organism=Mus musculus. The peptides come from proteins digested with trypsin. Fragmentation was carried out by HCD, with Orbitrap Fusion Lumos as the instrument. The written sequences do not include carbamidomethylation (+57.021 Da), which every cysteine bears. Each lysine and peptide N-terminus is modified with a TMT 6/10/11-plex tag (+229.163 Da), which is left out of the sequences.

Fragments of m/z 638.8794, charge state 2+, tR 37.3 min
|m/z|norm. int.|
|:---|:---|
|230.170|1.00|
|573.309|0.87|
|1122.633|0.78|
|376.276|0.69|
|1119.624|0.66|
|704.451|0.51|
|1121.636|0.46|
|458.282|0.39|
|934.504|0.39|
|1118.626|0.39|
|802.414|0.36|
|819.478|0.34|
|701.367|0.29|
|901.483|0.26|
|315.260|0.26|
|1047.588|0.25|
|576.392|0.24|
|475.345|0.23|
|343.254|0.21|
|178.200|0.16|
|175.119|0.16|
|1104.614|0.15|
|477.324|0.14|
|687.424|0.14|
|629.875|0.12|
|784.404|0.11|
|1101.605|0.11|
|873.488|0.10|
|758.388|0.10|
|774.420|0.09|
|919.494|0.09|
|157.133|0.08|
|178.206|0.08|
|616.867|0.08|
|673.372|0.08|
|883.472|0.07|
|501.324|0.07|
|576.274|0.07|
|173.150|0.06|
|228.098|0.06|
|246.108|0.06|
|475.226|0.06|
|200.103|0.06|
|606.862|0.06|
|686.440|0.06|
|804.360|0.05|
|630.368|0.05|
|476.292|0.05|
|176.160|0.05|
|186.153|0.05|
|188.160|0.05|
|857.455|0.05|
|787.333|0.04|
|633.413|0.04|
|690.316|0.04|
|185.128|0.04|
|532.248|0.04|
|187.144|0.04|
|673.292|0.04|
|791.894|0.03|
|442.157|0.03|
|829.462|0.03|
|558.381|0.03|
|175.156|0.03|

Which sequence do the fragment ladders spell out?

With m/z 638.8794 and charge 2+, the precursor has a neutral mass of 1275.744 Da.

y series, read from the C-terminus, starting from water plus a proton (19.018):
y1 376.276: +357.258 = K(+229.16)
y2 475.345: +99.069 = V
y3 576.392: +101.047 = T
y4 704.451: +128.059 = Q
y5 819.478: +115.027 = D
y6 934.504: +115.026 = D
Between the last y ion and the whole peptide (MH+): 342.25 = L/I with the terminal +229.16

The b-ion series, read from the N-terminus, with a start of 1.007 (one proton):
b1 343.254: +342.247 = L/I with the terminal +229.16
b2 458.282: +115.028 = D
b3 573.309: +115.027 = D
b4 701.367: +128.058 = Q
b5 802.414: +101.047 = T
b6 901.483: +99.069 = V
From the last b ion to the whole peptide (MH+, less water): 357.26 = K(+229.16)

The peptide IDDQTVK is the match, with a theoretical mass of 1275.744 Da. Telling L from I takes more than these masses.

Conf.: 0.99
Fragment assignments: 230.17 -> whole tag; 315.26 -> a1; 343.25 -> b1; 376.28 -> y1; 458.28 -> b2; 475.35 -> y2; 558.38 -> y3-H2O; 573.31 -> b3; 576.39 -> y3; 629.88 -> precursor-H2O++; 630.37 -> precursor-NH3++; 673.37 -> a4; 686.44 -> y4-H2O; 687.42 -> y4-NH3; 701.37 -> b4; 704.45 -> y4; 774.42 -> a5; 784.40 -> b5-H2O; 802.41 -> b5; 819.48 -> y5; 873.49 -> a6; 883.47 -> b6-H2O; 901.48 -> b6; 934.50 -> y6